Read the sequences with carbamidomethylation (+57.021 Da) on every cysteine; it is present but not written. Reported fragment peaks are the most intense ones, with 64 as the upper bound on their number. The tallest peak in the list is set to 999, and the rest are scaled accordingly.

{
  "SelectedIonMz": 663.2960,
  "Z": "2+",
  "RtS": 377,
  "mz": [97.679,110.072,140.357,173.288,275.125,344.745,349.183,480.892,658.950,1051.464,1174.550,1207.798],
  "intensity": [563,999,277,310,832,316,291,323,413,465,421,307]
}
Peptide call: HHEASTQADSSR
Estimated confidence: possible, 60%
Measured neutral mass: 1324.577 Da
Labelled peaks: imm H 110.072; b2 275.125; y3 349.183; y10 1051.464

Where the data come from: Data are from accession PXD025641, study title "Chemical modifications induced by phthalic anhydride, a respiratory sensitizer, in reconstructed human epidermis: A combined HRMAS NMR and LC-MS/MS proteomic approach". Sample: Homo sapiens. Conditions of this sample: material: reconstructed human epidermis; treatment: phthalic anhydride (13C). Digestion: trypsin. For these measurements the instrument was Q Exactive HF.